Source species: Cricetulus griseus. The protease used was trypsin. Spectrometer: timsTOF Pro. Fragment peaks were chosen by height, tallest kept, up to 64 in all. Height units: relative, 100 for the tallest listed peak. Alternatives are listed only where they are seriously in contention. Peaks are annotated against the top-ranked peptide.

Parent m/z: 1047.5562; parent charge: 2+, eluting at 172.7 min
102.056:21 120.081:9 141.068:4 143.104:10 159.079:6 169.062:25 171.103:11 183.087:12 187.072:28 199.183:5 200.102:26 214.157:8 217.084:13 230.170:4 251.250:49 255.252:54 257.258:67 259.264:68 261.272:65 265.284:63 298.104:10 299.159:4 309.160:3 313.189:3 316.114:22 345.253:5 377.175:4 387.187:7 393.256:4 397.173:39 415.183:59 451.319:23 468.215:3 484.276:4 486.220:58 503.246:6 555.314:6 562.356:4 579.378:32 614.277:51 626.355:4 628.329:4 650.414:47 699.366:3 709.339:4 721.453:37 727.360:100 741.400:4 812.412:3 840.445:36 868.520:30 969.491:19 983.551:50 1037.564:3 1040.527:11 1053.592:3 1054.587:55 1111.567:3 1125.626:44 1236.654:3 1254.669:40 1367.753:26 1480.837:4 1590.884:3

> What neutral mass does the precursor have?
Result 2093.098 Da; calc: (m/z − 1.00728) × 2.

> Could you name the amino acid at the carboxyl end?
Lysine, symbol K.

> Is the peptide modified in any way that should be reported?
Yes, namely acetylation on the N-terminus and a TMTpro tag on K17.

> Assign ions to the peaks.
imm(E) = 102.056 | imm(F) = 120.081 | a2 = 159.079 | b2-H2O = 169.062 | b2 = 187.072 | int AQ = 200.102 | int SE = 217.084 | b3-H2O = 298.104 | int AQL = 313.189 | b3 = 316.114 | a4 = 387.187 | b4-H2O = 397.173 | b4 = 415.183 | y1 = 451.319 | b5-H2O = 468.215 | int QLLE = 484.276 | b5 = 486.220 | y2-NH3 = 562.356 | y2 = 579.378 | b6 = 614.277 | y3 = 650.414 | a7 = 699.366 | y4 = 721.453 | b7 = 727.360 | b8 = 840.445 | y5 = 868.520 | b9 = 969.491 | y6 = 983.551 | y7-NH3 = 1037.564 | b10 = 1040.527 | y7 = 1054.587 | b11 = 1111.567 | y8 = 1125.626 | y9-H2O = 1236.654 | y9 = 1254.669 | y10 = 1367.753 | y11 = 1480.837 | y12-H2O = 1590.884

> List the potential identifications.
(ac)-GSEVAQLLEAADFAAQK(tmtpro) [firm, 99%]

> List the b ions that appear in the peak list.
b2, b3, b4, b5, b6, b7, b8, b9, b10 and b11.

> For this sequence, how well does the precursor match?
Using the theoretical m/z of 1047.5555, one obtains an error of +0.6 ppm.

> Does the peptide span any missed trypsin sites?
It has none.

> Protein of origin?
Guanosine-3',5'-bis(diphosphate) 3'-pyrophosphohydrolase MESH1 (Hddc3, G3IG19), residues 2 to 18.